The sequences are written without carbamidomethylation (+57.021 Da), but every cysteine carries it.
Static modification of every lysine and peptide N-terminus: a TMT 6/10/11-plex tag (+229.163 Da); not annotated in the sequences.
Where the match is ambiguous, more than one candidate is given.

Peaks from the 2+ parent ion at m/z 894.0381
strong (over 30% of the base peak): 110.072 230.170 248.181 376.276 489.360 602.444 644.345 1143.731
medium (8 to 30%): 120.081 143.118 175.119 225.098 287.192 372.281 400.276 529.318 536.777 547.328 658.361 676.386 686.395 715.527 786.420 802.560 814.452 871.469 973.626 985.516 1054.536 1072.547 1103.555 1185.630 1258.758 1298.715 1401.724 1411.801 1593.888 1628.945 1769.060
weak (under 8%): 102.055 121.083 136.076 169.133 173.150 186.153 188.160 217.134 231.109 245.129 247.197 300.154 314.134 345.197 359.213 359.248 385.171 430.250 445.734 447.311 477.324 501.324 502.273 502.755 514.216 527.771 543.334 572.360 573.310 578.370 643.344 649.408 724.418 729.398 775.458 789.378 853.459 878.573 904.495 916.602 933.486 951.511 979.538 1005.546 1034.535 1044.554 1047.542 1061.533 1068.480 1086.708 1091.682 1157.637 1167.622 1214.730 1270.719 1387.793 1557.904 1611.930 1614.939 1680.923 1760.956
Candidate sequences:
* GIEN(+0.98)GIGNSILIK | 0.99
Formula: C74[13C]8H141N17[15N]2O24 | Matched intensity: 58% | From protein: Enolase (eno, O69174) | Species: Staphylococcus aureus | Neutral mass: 1786.062 Da | Order not shown by the fragments: none
Explained peaks: [(102.055, "Imm-E"), (230.170, "tag ion"), (287.192, "b1"), (359.248, "y1-17"), (372.281, "a2"), (376.276, "y1"), (400.276, "b2"), (489.360, "y2"), (501.324, "a3"), (529.318, "b3"), (602.444, "y3"), (644.345, "b4"), (715.527, "y4"), (802.560, "y5"), (814.452, "b6"), (853.459, "b7-18"), (871.469, "b7"), (916.602, "y6"), (973.626, "y7"), (985.516, "b8"), (1044.554, "a9"), (1054.536, "b9-18"), (1072.547, "b9"), (1086.708, "y8"), (1143.731, "y9"), (1157.637, "a10"), (1167.622, "b10-18"), (1185.630, "b10"), (1258.758, "y10"), (1270.719, "a11"), (1298.715, "b11"), (1387.793, "y11"), (1411.801, "b12")]

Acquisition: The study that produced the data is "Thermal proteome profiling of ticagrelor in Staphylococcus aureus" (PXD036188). Material from Staphylococcus aureus was analysed. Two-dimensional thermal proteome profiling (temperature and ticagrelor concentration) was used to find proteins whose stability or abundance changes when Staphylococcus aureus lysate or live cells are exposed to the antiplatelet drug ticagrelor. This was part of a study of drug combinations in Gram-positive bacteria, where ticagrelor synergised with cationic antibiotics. The sample: tmt mix: ticagrelor doses and temperatures (2D thermal proteome profiling). Digestion protease: trypsin. Acquisition instrument: Q Exactive.